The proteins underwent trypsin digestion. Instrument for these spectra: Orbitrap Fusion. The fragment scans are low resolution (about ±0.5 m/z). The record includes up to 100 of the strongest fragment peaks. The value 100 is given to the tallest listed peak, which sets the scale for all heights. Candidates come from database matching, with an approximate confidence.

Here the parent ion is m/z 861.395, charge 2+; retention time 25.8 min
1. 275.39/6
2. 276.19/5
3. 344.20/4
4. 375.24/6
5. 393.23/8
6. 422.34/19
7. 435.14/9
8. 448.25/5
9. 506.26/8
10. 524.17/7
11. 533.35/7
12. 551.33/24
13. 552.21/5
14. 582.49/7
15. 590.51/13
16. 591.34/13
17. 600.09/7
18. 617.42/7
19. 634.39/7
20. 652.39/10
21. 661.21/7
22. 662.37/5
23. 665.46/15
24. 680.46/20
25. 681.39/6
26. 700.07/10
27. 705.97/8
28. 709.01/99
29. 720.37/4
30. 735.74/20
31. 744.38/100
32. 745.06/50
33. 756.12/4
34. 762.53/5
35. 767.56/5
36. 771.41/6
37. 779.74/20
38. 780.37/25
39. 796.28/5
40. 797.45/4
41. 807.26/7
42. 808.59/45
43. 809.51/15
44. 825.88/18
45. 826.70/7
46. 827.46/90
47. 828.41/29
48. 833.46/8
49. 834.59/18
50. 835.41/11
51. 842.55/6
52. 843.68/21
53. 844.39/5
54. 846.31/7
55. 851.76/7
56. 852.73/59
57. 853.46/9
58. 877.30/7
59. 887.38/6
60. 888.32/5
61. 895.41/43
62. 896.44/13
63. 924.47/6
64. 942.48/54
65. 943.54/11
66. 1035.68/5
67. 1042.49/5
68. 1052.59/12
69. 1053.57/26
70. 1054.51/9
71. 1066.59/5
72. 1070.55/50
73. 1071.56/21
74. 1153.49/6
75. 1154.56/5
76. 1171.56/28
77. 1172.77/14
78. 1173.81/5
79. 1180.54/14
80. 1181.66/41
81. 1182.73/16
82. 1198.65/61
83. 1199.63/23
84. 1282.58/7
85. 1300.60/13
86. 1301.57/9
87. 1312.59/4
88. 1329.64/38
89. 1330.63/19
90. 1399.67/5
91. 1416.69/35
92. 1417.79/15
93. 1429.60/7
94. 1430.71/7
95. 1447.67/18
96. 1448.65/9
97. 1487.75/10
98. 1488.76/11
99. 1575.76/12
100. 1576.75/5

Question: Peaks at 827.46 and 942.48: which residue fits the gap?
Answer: The step is 115.02; aspartate (D) has residue mass 115.03 and matches it.

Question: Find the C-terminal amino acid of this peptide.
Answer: Lysine, i.e. K.

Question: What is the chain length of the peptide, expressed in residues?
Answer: It contains 14 residues.

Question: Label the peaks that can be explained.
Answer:
275.39 y2 +KK
422.34 y3 +F
551.33 y4 +E
680.46 y5 +E
827.46 y6 +F
942.48 y7 +D
1070.55 y8 +Q
1198.65 y9 +Q
1329.64 y10 +M
665.46 y10++
1416.69 y11 +S
709.01 y11++
1487.75 y12 +A
744.38 y12++
393.23 b4
524.17 b5 +M
652.39 b6 +Q
780.37 b7 +Q
895.41 b8 +D
1042.49 b9 +F
1171.56 b10 +E
1300.60 b11 +E
1447.67 b12 +F
1575.76 b13 +K
533.35 y4-H2O
924.47 y7-H2O
1052.59 y8-H2O
1053.57 y8-NH3
1180.54 y9-H2O
1312.59 y10-NH3
1399.67 y11-NH3
700.07 y11-H2O++
375.24 b4-H2O
506.26 b5-H2O
634.39 b6-H2O
877.30 b8-H2O
1153.49 b10-H2O
1282.58 b11-H2O
1429.60 b12-H2O
852.73 precursor-H2O++
552.21 y4 13C
681.39 y5 13C
828.41 y6 13C
896.44 b8 13C
943.54 y7 13C
1054.51 y8-NH3 13C
1071.56 y8 13C
1199.63 y9 13C
1301.57 b11 13C
1330.63 y10 13C
1417.79 y11 13C
1448.65 b12 13C
1488.76 y12 13C
1576.75 b13 13C

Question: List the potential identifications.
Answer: YAASMQQDFEEFKK
Probability correct: 99%
Next best: nothing close

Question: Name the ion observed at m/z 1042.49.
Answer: The signal at m/z 1042.49 corresponds to b9, namely the first 9 residues (YAASMQQDF), charge 1+.

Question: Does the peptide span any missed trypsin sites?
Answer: Total missed: 1 (after K13).

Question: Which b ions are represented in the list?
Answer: b4, b5, b6, b7, b8, b9, b10, b11, b12 and b13.

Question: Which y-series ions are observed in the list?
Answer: y2, y3, y4, y5, y6, y7, y8, y9, y10, y11 and y12.